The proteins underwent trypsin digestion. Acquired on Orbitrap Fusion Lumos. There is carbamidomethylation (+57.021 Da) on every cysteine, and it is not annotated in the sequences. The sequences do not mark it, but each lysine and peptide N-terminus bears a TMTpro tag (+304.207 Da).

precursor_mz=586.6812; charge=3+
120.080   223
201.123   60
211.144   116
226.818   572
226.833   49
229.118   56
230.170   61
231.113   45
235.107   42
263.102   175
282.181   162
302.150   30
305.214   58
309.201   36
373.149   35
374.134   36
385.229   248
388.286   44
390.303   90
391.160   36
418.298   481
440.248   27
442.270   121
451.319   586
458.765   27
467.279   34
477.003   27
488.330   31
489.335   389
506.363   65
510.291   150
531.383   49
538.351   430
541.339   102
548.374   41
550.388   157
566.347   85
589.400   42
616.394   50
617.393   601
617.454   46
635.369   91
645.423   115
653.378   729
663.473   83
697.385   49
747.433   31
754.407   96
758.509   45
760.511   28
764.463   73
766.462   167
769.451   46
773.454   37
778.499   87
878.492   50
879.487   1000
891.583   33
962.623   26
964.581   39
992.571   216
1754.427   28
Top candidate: LAQFDLIDSK (99%)
Modifications: only the fixed ones | Monoisotopic mass: 1757.0220 Da | Intensity explained: 64% | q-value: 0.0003
What each peak is: 879.49 is b5+; 653.38 is y3+; 617.39 is b3+; 451.32 is y1+; 418.30 is b1+; 538.35 is y2+; 489.34 is b2+; 120.08 is imm. F; 992.57 is b6+; 263.10 is internal-FD; 766.46 is y4+; 635.37 is y3-H2O+; 390.30 is a1+; 764.46 is b4+; 201.12 is internal-DL-CO; 305.21 is cleaved tag; 229.12 is internal-DL; 589.40 is a3+; 235.11 is internal-FD-CO; 964.58 is a6+; 391.16 is internal-QFD; 747.43 is b4-NH3+